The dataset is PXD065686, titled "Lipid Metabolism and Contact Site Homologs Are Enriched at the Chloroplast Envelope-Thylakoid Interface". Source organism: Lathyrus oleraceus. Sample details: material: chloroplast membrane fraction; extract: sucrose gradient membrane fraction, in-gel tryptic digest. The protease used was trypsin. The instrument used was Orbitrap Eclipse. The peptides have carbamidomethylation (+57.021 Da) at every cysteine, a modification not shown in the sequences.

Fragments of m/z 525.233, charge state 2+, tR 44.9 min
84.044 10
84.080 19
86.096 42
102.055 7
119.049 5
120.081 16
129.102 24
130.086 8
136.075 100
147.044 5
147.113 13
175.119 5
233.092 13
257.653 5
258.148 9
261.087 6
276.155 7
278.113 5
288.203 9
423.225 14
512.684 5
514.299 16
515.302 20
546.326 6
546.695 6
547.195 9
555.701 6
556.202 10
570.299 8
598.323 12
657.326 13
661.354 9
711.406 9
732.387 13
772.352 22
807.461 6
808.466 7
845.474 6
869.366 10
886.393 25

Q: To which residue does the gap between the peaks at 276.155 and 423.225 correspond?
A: The gap equals 147.070 and corresponds to phenylalanine (F), which has a residue mass of 147.068.

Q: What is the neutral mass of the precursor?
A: Computed: 1048.451 Da. Method: (m/z − 1.00728) × 2.

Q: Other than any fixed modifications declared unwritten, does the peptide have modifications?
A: No, there is none to report.

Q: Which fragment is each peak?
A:
m/z 147.113: y1+
m/z 276.155: y2+
m/z 423.225: y3+
m/z 657.326: y5+
m/z 772.352: y6+
m/z 886.393: y7+
m/z 278.113: b2+
m/z 129.102: y1-H2O+
m/z 130.086: y1-NH3+
m/z 258.148: y2-H2O+
m/z 869.366: y7-NH3+
m/z 261.087: b2-NH3+
m/z 84.044: E-H2O immonium
m/z 84.080: K-NH3 immonium
m/z 102.055: E immonium
m/z 120.081: F immonium
m/z 136.075: Y immonium

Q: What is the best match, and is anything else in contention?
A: YNDSFFEK - 99%

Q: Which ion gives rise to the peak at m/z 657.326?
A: mz=657.326; ion=y5+; description=the last 5 residues (SFFEK), charge 1+